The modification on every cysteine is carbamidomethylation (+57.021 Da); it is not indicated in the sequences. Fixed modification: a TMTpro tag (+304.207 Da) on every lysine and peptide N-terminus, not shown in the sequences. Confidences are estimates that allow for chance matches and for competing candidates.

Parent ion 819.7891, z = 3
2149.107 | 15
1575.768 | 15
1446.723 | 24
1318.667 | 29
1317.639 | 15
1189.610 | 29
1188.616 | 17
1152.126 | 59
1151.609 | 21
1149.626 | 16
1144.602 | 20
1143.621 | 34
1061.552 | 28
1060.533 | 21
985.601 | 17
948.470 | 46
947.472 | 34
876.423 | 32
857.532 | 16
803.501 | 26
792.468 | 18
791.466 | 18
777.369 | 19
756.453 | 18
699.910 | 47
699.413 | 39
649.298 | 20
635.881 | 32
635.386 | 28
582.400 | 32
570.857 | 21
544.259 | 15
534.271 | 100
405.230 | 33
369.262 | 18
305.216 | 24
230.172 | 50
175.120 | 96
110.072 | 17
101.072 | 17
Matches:
* KFQQEQLAVQDEMVR: high
Precursor mass error: +4.6 ppm
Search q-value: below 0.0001
Source protein: MICOS complex subunit Mic25 (Chchd6, Q91VN4)
Location: 127-141
Protein's organism: Mus musculus
Neutral mass: 2456.345 Da
Residues whose order the peaks leave open: F2-Q4, M13-V14
Ion assignments:
175.120,y1
405.230,y3
534.271,y4
649.298,y5
777.369,y6
876.423,y7
947.472,y8
1060.533,y9
1188.616,y10
1317.639,y11
369.262,b1²⁺
570.857,b4²⁺
635.386,b5²⁺
699.413,b6²⁺
791.466,b8²⁺
101.072,immonium Q
305.216,tag ion
699.910,b6²⁺ M+1

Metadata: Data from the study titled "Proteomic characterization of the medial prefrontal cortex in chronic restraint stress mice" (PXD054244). The sample derives from Mus musculus. Experimental condition: material: medial prefrontal cortex. Enzymatic digestion was performed using trypsin. Instrument of acquisition: Orbitrap Fusion Lumos.